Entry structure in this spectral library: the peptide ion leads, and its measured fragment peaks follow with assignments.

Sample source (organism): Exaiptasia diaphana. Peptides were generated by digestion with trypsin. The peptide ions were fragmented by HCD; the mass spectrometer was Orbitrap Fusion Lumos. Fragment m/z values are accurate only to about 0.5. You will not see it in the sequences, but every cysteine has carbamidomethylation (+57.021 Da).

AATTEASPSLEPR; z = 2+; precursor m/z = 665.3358
110.2 18
120.2 18
129.2 77
130.2 34
136.2 32
143.2 31 b(2)
147.2 43
157.1 17 y(1)-H2O
173.2 15
175.1 36 y(1)
181.1 18
185.2 37
199.2 27
201.1 24
226.2 21 b(3)-H2O
227.2 16
231.2 18
239.2 15
240.2 16
244.2 30 b(3)
262.2 24
267.2 20
272.3 60 y(2)
327.2 22 b(4)-H2O
438.2 18
456.4 15
484.3 20
485.3 16
514.4 16 y(4)
535.3 24
536.4 16
545.3 15 b(6)
570.3 15
573.9 27
576.3 20
599.3 16
601.5 31 y(5)
602.4 17
615.6 15
633.5 17
647.5 33
648.4 18
656.5 29 prec-H2O++
683.4 17
698.5 97 y(6)
699.4 39 y(6) isotope
785.5 79 y(7)
786.5 30 y(7) isotope
796.4 21
797.5 37
798.5 18
856.5 100 y(8)
857.5 38 y(8) isotope
896.5 16
897.5 18
920.5 16
953.5 21
954.5 17
985.6 55 y(9)
986.5 42 y(9) isotope
1067.6 31
1068.6 17
1086.6 35 y(10)
1087.6 17 y(10) isotope
Assignment confidence: secure, 99%

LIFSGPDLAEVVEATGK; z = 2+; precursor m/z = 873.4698
120.1 100 immonium F
129.2 52 y(1)-H2O
130.1 26
136.2 48
147.2 24 y(1)
159.1 38
173.1 30
175.1 40
185.2 25
186.1 32 y(2)-H2O
187.2 27
199.2 91 a(2)
200.2 34
201.2 38
213.1 25
227.2 73 b(2)
228.2 31
229.2 34
235.2 26
246.2 45
257.2 41
258.2 23
261.1 23
274.1 37
357.2 23
358.2 26 y(4)-H2O
376.3 31 y(4)
387.3 26
399.3 29
403.2 32
505.3 26 y(5)
512.4 25
528.4 49
572.3 23
604.4 34 y(6)
615.3 24 b(6)
625.3 28
658.4 25
659.5 26
699.5 25
700.4 27
703.4 31 y(7)
732.4 24
770.4 30
832.5 35 y(8)
836.5 28
853.6 23
869.5 33
870.5 32
903.5 53 y(9)
904.5 25 y(9) isotope
916.5 24
965.5 22
968.5 37
969.5 55
970.5 23
1066.6 26
1081.6 24
1082.7 23
1228.7 52 y(12)
1229.7 58
1285.7 40 y(13)
1286.7 22 y(13) isotope
1372.7 26 y(14)
Assignment confidence: secure, 99%